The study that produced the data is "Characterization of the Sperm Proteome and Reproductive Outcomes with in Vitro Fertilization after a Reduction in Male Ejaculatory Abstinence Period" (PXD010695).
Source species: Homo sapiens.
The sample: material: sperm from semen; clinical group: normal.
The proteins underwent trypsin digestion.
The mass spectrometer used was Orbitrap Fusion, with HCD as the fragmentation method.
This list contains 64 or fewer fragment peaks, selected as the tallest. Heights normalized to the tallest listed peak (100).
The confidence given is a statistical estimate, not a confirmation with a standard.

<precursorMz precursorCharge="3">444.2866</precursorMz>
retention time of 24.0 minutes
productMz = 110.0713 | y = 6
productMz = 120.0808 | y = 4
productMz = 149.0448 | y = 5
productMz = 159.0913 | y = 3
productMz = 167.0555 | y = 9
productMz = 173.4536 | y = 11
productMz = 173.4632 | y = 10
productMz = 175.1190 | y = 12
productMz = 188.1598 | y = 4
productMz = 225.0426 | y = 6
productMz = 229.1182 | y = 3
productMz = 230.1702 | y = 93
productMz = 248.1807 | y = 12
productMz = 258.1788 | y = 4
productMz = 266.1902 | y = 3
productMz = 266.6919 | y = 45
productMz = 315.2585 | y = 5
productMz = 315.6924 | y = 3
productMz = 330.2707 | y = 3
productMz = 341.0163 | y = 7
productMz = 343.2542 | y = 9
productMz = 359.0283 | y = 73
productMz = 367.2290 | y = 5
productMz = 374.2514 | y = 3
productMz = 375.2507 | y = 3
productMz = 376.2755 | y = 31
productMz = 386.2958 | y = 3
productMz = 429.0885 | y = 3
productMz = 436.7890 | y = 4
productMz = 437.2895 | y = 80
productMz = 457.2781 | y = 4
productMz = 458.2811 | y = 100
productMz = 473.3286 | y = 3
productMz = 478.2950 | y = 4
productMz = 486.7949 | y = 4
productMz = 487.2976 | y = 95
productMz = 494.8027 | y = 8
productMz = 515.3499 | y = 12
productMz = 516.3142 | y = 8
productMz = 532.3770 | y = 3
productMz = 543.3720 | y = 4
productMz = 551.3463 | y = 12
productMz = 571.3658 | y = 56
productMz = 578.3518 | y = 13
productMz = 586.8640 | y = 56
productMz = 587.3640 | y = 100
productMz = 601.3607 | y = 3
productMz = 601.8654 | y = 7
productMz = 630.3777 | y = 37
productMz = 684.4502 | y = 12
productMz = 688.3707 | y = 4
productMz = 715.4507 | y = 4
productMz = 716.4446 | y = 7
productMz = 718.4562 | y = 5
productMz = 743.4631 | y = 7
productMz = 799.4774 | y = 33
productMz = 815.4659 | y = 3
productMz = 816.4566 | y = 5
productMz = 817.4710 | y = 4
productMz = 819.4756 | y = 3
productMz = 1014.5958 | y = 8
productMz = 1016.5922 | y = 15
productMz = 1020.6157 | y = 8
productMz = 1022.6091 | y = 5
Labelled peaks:
376.2755,y1+ +K(tmt)
532.3770,y2+ +R
266.6919,y2++
437.2895,y5++ +LLD
494.8027,y6++ +D
343.2542,b1+ +(tmt)-I
458.2811,b2+ +D
571.3658,b3+ +L
684.4502,b4+ +L
799.4774,b5+ +D
478.2950,b6++ +R
515.3499,y2-NH3+
258.1788,y2-NH3++
630.3777,y3-NH3+
315.6924,y3-NH3++
743.4631,y4-NH3+
315.2585,a1+
543.3720,a3+
229.1182,int(DL)
230.1702,intact tag
Best hit: (tmt)-IDLLDRK(tmt)
Match probability: 99%
Chemical formula: C54[13C]8H109N13[15N]2O16
Mass error: -0.5 ppm
Matched intensity: 49%
Backbone bonds with an ion: 6 of 6
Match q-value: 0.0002
Species: Homo sapiens
Measured neutral mass: 1329.838 Da
Stretches of unproven order: none